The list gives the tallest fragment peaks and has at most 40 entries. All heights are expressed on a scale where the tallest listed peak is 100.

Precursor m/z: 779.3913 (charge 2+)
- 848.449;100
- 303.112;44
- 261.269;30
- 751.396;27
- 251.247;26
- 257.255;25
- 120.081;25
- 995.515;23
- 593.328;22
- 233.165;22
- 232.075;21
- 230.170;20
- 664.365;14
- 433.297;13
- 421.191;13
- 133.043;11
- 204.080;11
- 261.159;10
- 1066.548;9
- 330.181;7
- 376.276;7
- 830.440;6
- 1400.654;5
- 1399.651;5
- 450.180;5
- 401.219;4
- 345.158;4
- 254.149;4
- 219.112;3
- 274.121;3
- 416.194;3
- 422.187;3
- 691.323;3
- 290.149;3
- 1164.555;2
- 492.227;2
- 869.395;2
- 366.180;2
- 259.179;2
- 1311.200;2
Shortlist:
1. FIC[+57.0215]AAFPSAC[+57.0215]GK[+229.1629] [0.99]
Mods: carbamidomethylation on C3, carbamidomethylation on C10 and a TMT 6/10/11-plex tag on K12
Calculated monoisotopic mass: 1556.7682 Da
Share of listed intensity explained: 77%
Source protein: phosphoenolpyruvate carboxykinase (GTP) (MGAL_10B018446, A0A8B6CG53)
Location: 302-313
Order not shown by the fragments: F1-I2
Fragment matches: 848.449 [y6] | 303.112 [int. C[+57.0215]AA] | 751.396 [y5] | 120.081 [imm F] | 995.515 [y7] | 593.328 [y3] | 233.165 [a2] | 232.075 [int. C[+57.0215]A] | 230.170 [tag ion] | 664.365 [y4] | 433.297 [y2] | 421.191 [b3] | 133.043 [imm C(cam)] | 204.080 [int. C[+57.0215]A-CO] | 261.159 [b2] | 1066.548 [y8] | 376.276 [y1] | 830.440 [y6-H2O] | 450.180 [int. C[+57.0215]AAF] | 345.158 [int. IC[+57.0215]A] | 219.112 [int. AF] | 274.121 [int. IC[+57.0215]] | 416.194 [int. IC[+57.0215]AA] | 290.149 [int. AAF] | 492.227 [b4]

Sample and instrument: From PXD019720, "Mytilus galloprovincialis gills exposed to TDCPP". Species of origin: Mytilus galloprovincialis. Experimental condition: run type: fraction series; material: gills; mixed conditions: control, solvent control (acetone) and TDCPP 10 µg/L at 7 and 28 days; extract: high pH reversed-phase peptide fraction; fraction: fraction 7. Digestion protease: trypsin. Instrument used: LTQ Orbitrap Elite.